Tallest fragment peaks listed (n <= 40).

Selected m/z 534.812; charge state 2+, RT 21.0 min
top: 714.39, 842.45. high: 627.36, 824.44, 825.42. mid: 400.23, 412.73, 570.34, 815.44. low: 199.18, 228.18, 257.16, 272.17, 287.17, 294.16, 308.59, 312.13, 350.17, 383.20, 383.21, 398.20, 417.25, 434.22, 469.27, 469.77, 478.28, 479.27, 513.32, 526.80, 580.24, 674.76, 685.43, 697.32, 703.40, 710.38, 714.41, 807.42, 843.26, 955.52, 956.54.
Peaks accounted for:
- y2 +PR, 272.17
- y3 +Q, 400.23
- y4 +L, 513.32
- y5 +G, 570.34
- y6 +G, 627.36
- y7 +S, 714.39
- y8 +Q, 842.45
- y9 +L, 955.52
- y9^2, 478.28
- y3-NH3, 383.20
- y8-H2O, 824.44
- y8-NH3, 825.42
- y8-H2O^2, 412.73
- y9-H2O^2, 469.27
- y9-NH3^2, 469.77
- a2, 199.18
Potential peptides: {"LLQSGGLQPR": "99%"}
Theoretical neutral mass: 1067.6087 Da | Bond coverage: 8 of 9 | Protein match: Outer membrane protein assembly factor BamD (comL, Q57C87) | Position in protein: 259-268 | Observed mass: 1067.609 Da | Residues the ladder does not order: P9-R10

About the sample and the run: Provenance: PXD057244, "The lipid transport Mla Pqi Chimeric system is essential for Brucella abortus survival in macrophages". Origin (species): Brucella abortus. The sample: material: cell lysate; extract: Strep-tag affinity pull-down of MpcA (MagStrep XT beads). Digestion was done with trypsin. The peptides were measured on timsTOF Pro.